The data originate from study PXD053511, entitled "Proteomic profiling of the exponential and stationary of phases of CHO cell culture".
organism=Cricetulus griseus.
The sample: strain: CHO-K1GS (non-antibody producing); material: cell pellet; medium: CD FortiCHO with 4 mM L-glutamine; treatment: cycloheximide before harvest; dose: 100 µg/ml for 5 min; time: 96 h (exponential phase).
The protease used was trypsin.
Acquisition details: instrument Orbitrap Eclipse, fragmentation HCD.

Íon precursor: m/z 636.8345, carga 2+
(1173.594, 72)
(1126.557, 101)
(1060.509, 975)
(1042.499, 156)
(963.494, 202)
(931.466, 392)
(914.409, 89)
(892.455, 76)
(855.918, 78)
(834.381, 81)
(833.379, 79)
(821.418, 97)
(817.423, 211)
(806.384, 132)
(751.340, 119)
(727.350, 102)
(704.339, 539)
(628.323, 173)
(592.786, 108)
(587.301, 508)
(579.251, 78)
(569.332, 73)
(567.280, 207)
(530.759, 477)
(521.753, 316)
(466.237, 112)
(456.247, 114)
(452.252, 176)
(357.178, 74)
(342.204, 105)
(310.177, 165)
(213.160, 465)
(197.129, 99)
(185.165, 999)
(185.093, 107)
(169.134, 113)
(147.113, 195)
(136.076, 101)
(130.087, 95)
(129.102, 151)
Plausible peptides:
* VIENLHDAAYK | very strong
Modified residues: none
Chemical formula: C57H89N15O18
Error: +2.7 ppm
Bonds covered: 10 of 10
Source protein: Cytochrome b-c1 complex subunit 2, mitochondrial (LOC100750822, G3IGA2)
Protein positions: 173-183
Species: Cricetulus griseus
Neutral mass: 1271.654 Da
Annotation:
y1-H2O 129.102
y1-NH3 130.087
immonium Y 136.076
y1 147.113
a2 185.165
b2 213.160
y2 310.177
b3 342.204
internal-IEN 357.178
y4 452.252
b4 456.247
y8^2+ 466.237
y9-H2O^2+ 521.753
y9^2+ 530.759
y5 567.280
b5 569.332
y10^2+ 587.301
p-NH3^2+ 628.323
y6 704.339
y7 817.423
b7 821.418
b8 892.455
y8 931.466
b9 963.494
y9-H2O 1042.499
y9 1060.509
b10 1126.557
y10 1173.594